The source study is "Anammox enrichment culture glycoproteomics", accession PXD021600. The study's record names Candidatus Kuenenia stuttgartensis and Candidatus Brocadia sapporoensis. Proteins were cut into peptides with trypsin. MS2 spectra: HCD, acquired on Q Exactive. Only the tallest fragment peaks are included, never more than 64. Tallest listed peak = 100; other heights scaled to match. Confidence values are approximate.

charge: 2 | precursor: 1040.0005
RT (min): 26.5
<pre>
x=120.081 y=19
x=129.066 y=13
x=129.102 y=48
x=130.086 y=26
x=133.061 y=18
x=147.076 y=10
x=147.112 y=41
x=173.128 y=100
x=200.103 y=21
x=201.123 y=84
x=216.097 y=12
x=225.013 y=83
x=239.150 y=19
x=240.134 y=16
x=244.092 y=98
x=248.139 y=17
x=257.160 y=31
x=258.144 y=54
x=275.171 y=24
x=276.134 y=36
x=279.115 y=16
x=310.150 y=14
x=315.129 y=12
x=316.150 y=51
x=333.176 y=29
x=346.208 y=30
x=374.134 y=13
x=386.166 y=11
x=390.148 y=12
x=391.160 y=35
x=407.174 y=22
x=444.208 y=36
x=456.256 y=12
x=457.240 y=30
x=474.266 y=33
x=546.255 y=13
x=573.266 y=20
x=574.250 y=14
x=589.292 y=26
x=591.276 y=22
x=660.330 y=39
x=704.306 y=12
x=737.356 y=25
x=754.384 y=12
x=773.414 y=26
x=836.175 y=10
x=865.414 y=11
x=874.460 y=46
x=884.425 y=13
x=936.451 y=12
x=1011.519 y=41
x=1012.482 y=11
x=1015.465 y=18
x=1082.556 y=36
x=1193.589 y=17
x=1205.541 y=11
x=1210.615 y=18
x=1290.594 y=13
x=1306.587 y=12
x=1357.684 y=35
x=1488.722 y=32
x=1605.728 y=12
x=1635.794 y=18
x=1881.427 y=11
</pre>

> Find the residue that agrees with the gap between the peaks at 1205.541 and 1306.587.
The step is 101.046; threonine (T) has residue mass 101.048 and matches it.

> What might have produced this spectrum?
SLDQFMFQAHTLADQAQK
Match confidence: confident, 99%

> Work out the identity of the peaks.
- 120.081: F immonium
- 129.102: y1-H2O
- 130.086: y1-NH3
- 147.112: y1
- 173.128: a2
- 200.103: QA internal
- 201.123: b2
- 216.097: DQ-CO internal
- 244.092: DQ internal
- 248.139: QF-CO internal
- 257.160: y2-H2O
- 258.144: y2-NH3
- 275.171: y2
- 276.134: QF internal
- 279.115: FM internal
- 310.150: AHT internal
- 315.129: ADQ internal
- 316.150: b3
- 346.208: y3
- 386.166: ADQA internal
- 391.160: DQF internal
- 407.174: QFM internal
- 444.208: b4
- 456.256: y4-H2O
- 457.240: y4-NH3
- 474.266: y4
- 573.266: b5-H2O
- 574.250: b5-NH3
- 589.292: y5
- 591.276: b5
- 660.330: y6
- 704.306: b6-H2O
- 773.414: y7
- 874.460: y8
- 1011.519: y9
- 1082.556: y10
- 1193.589: y11-NH3
- 1205.541: b10
- 1210.615: y11
- 1306.587: b11
- 1357.684: y12
- 1488.722: y13
- 1605.728: b14
- 1635.794: y14

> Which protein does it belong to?
Putative hydroxylamine oxidoreductase hao (hao_2, A0A2C9CG41, Kuenenia stuttgartiensis), residues 393 to 410.

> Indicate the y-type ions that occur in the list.
y1, y2, y3, y4, y5, y6, y7, y8, y9, y10, y11, y12, y13 and y14.

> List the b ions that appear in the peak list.
b2, b3, b4, b5, b10, b11 and b14.